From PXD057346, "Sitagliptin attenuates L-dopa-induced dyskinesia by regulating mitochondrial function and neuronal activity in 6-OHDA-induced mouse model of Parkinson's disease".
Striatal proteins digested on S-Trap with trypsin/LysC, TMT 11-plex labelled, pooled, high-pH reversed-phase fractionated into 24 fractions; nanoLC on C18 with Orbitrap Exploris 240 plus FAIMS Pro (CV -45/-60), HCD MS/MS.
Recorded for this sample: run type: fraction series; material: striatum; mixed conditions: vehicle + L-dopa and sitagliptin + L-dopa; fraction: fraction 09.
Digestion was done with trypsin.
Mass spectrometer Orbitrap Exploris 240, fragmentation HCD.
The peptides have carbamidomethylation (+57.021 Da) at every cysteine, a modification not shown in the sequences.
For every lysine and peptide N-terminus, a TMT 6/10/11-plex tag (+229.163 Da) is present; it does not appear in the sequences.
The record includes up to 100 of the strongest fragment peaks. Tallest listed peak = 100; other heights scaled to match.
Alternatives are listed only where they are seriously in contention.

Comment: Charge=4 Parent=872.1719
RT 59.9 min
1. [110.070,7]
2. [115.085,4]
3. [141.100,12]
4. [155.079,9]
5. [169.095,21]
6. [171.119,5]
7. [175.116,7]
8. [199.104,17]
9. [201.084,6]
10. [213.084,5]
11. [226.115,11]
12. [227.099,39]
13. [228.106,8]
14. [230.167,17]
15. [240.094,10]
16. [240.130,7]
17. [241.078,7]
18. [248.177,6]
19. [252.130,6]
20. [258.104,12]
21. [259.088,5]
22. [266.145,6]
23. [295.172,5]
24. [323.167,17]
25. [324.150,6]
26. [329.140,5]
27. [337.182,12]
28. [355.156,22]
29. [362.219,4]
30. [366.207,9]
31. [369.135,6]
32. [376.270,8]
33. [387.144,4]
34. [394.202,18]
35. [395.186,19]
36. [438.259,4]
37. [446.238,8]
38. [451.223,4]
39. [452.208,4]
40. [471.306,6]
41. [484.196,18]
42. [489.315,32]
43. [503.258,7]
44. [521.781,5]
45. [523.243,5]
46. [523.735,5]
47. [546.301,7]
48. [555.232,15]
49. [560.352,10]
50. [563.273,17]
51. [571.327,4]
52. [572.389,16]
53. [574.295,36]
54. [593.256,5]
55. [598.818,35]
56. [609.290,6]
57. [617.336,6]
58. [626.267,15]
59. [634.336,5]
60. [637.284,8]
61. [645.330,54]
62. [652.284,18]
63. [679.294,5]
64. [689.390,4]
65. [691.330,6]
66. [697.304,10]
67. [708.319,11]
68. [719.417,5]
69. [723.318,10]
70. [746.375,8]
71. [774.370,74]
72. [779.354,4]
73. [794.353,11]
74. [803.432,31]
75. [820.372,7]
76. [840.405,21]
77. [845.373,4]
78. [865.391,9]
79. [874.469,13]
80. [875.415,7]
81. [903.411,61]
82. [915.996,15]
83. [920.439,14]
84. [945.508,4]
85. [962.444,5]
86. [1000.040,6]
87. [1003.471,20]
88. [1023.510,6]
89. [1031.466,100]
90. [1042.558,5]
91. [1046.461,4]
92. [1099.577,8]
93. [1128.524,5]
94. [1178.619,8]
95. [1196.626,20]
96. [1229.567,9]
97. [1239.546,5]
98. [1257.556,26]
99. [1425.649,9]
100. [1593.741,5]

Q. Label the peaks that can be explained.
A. y1 (376.270), y2 (489.315), y3 (560.352), y4 (689.390), y6 (803.432), y7 (874.469), y8 (945.508), y9 (1042.558), y9^2 (521.781), y10 (1099.577), y11 (1196.626), y11^2 (598.818), y12^2 (634.336), b2 (446.238), b3 (503.258), b4 (574.295), b5 (645.330), b6 (774.370), b7 (903.411), b8 (1031.466), b9 (1128.524), b10 (1257.556), b12 (1425.649), b14 (1593.741), y2-H2O (471.306), y11-H2O (1178.619), b10-H2O (1239.546), a4 (546.301), a5 (617.336), a6 (746.375), a7 (875.415), a8 (1003.471), a10 (1229.567), internal PA-CO (141.100), internal PG (155.079), internal PA (169.095), internal PE-CO (199.104), internal AE (201.084), internal QP (226.115), internal PE (227.099), internal EQ-H2O (240.094), internal APA (240.130), internal EE-H2O (241.078), internal PGP (252.130), internal EQ (258.104), internal EE (259.088), internal PAP (266.145), internal APGP (323.167), internal PEP (324.150), internal QEA (329.140), internal PAPA (337.182), internal EQP (355.156), internal EEQ-H2O (369.135), internal EEQ (387.144), internal PGPAA (394.202), internal PEPA (395.186), internal PGPAAG (451.223), internal QPEP (452.208), internal EEQP (484.196), internal PAPEQ (523.243), internal PEQEA (555.232), internal PEPAPA (563.273), internal PEQEAA (626.267), internal PAPEQE (652.284), whole tag (230.167)

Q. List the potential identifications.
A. SEGAAEEQPEPAPAPEQEAAAPGPAAGGEAP[Oxidation]K (high)